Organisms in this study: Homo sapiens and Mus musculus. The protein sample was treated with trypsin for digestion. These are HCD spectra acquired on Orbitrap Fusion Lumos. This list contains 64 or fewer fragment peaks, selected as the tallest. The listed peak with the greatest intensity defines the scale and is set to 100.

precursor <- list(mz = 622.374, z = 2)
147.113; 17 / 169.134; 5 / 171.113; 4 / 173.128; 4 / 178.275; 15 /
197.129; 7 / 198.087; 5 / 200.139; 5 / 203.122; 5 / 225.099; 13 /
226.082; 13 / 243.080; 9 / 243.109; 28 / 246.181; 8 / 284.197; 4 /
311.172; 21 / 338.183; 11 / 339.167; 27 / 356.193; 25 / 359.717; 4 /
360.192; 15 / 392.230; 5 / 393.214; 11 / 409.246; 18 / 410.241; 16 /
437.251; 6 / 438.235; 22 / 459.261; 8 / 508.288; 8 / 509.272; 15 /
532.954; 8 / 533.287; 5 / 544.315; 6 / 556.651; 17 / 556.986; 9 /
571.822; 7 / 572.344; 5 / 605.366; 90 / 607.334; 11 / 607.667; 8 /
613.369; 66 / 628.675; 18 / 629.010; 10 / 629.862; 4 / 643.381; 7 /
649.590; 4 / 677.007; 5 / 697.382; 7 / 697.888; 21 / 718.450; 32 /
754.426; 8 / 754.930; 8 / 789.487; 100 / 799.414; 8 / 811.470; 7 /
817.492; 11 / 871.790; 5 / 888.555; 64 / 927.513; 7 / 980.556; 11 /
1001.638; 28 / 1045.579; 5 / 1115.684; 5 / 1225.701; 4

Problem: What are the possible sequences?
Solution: QNLVAIPVYVK [almost certain]

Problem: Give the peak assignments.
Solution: y1 147.113; internal-PV-CO 169.134; internal-VA 171.113; internal-PV 197.129; b2-H2O 225.099; b2-NH3 226.082; b2 243.109; y2 246.181; internal-LVA 284.197; b3-H2O 338.183; b3-NH3 339.167; b3 356.193; internal-PVY 360.192; y3 409.246; b4-H2O 437.251; b4-NH3 438.235; internal-PVYV 459.261; b5-H2O 508.288; b5-NH3 509.272; y5 605.366; precursor-H2O²⁺ 613.369; y6 718.450; y7 789.487; b8-H2O 817.492; y8 888.555; b9-H2O 980.556; y9 1001.638; y10 1115.684

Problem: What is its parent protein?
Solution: AP-3 complex subunit mu-1 (AP3M1, Q9Y2T2, Homo sapiens), residues 267 to 277 (not unique: other genes encoding it, 3).

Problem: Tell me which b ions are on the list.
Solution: b2 and b3.